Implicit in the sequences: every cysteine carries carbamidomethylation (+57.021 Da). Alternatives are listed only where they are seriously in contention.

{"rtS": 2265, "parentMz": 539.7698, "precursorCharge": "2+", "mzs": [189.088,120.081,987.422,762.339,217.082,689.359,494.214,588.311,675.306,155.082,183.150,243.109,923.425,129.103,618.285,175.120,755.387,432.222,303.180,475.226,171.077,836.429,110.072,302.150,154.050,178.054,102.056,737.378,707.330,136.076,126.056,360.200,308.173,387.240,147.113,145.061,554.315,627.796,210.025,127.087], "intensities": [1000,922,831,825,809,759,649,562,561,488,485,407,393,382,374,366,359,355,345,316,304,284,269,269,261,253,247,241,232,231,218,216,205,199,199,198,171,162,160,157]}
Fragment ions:
120.081	immonium F
175.120	y1
243.109	b3
360.200	y3
475.226	y4
588.311	y5
689.359	y6
836.429	y7
First choice: AGNFTLDANR (very high, 99%)
PTMs: none
Elemental formula: C45H71N15O16
Precursor mass error: +4.4 ppm
Share of listed intensity explained: 24%
Bonds covered: 6 of 9
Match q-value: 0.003
From protein: Flagellar hook protein FlgE (flgG, A0ABT6THA3)
Observed mass: 1077.525 Da

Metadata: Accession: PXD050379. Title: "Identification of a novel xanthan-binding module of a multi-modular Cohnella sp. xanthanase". The sample material stems from Cohnella sp. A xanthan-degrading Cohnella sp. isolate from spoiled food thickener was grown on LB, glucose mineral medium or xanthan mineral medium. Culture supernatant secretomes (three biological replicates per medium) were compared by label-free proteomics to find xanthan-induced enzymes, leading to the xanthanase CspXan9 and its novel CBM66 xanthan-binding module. Conditions of this sample: strain: 56 VKM B-36720; genome: JAZDQE000000000; material: culture supernatant (secretome); extract: in-gel tryptic digest. Protease for the digest: trypsin. These are HCD spectra acquired on Q Exactive HF.